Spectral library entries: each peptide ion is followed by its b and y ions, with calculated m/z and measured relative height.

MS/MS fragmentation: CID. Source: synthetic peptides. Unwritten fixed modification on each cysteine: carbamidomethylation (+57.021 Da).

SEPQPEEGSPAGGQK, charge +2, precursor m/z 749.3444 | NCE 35
-----
[217.082, 0.1] <b2>
[275.171, 0.1] <y2>
[314.135, 0.1] <b3>
[332.193, 0.1] <y3>
[389.214, 0.5] <y4>
[442.193, 2.0] <b4>
[460.251, 0.1] <y5>
[528.751, 1.2] <y11++>
[539.246, 0.2] <b5>
[557.304, 1.9] <y6>
[641.307, 100.0] <y13++>
[644.336, 0.6] <y7>
[668.289, 0.4] <b6>
[701.358, 2.7] <y8>
[705.828, 0.1] <y14++>
[797.331, 1.1] <b7>
[830.400, 1.2] <y9>
[854.353, 0.2] <b8>
[941.385, 1.0] <b9>
[959.443, 0.3] <y10>
[1038.438, 0.3] <b10>
[1056.496, 22.1] <y11>
[1109.475, 0.3] <b11>
[1166.496, 0.1] <b12>
[1184.554, 0.4] <y12>
[1223.517, 0.1] <b13>
[1281.607, 1.0] <y13>
[1351.576, 0.3] <b14>
-----

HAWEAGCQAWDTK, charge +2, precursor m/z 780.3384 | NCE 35
-----
[248.160, 26.4] <y2>
[326.646, 0.3] <b6++>
[363.187, 11.2] <y3>
[395.183, 10.1] <b3>
[406.661, 0.7] <b7++>
[483.211, 0.2] <y8++>
[506.209, 2.9] <b9++>
[518.729, 0.8] <y9++>
[524.225, 15.0] <b4>
[549.267, 15.5] <y4>
[583.251, 0.9] <y10++>
[595.262, 17.3] <b5>
[599.248, 1.7] <b10++>
[620.304, 9.5] <y5>
[652.284, 8.2] <b6>
[676.290, 14.7] <y11++>
[711.809, 6.4] <y12++>
[748.362, 10.4] <y6>
[812.314, 5.8] <b7>
[908.393, 6.6] <y7>
[940.373, 8.3] <b8>
[965.415, 40.9] <y8>
[1011.410, 24.5] <b9>
[1036.452, 45.7] <y9>
[1165.494, 45.8] <y10>
[1197.489, 26.7] <b10>
[1312.516, 62.3] <b11>
[1351.574, 100.0] <y11>
[1413.564, 9.4] <b12>
[1422.611, 17.1] <y12>
-----

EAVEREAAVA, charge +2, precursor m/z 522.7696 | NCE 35
-----
[189.123, 6.9] <y2>
[201.087, 1.6] <b2>
[260.160, 2.2] <y3>
[300.155, 1.2] <b3>
[331.198, 0.5] <y4>
[373.196, 0.1] <y7++>
[393.193, 0.7] <b7++>
[422.730, 1.3] <y8++>
[428.712, 23.8] <b8++>
[429.198, 23.8] <b4>
[458.248, 0.2] <y9++>
[460.240, 1.1] <y5>
[478.246, 100.0] <b9++>
[585.299, 2.1] <b5>
[616.341, 1.8] <y6>
[714.342, 1.2] <b6>
[745.384, 3.5] <y7>
[785.379, 5.7] <b7>
[844.452, 2.4] <y8>
[856.416, 29.4] <b8>
[915.489, 0.1] <y9>
[955.484, 0.8] <b9>
-----

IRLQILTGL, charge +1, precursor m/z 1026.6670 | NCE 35
-----
[290.171, 0.2] <y3>
[383.277, 4.3] <b3>
[403.255, 0.7] <y4>
[511.335, 4.4] <b4>
[516.339, 0.7] <y5>
[624.419, 6.1] <b5>
[644.398, 0.4] <y6>
[737.503, 7.6] <b6>
[757.482, 0.9] <y7>
[838.551, 4.9] <b7>
[895.572, 20.5] <b8>
[913.583, 100.0] <y8>
-----

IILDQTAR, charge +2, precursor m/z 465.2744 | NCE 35
-----
[175.119, 0.7] <y1>
[227.175, 26.7] <b2>
[238.135, 0.1] <y4++>
[246.156, 1.3] <y2>
[295.648, 1.0] <y5++>
[340.259, 4.8] <b3>
[347.204, 2.3] <y3>
[352.190, 5.8] <y6++>
[408.732, 2.9] <y7++>
[455.286, 3.5] <b4>
[475.262, 4.3] <y4>
[583.345, 1.1] <b5>
[590.289, 15.7] <y5>
[684.393, 0.8] <b6>
[703.373, 100.0] <y6>
[755.430, 0.6] <b7>
[816.457, 2.5] <y7>
-----

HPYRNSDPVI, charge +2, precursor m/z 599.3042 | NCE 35
-----
[231.170, 1.7] <y2>
[235.119, 31.2] <b2>
[328.223, 43.9] <y3>
[378.183, 3.7] <b6++>
[398.182, 9.3] <b3>
[435.696, 31.3] <b7++>
[443.250, 1.6] <y4>
[482.248, 5.7] <y8++>
[484.223, 26.1] <b8++>
[530.282, 4.2] <y5>
[530.775, 90.6] <y9++>
[533.757, 100.0] <b9++>
[554.283, 52.1] <b4>
[644.325, 1.9] <y6>
[668.326, 0.7] <b5>
[755.358, 3.4] <b6>
[800.426, 3.2] <y7>
[870.385, 66.5] <b7>
[963.489, 37.5] <y8>
[1060.542, 24.9] <y9>
[1066.506, 1.3] <b9>
-----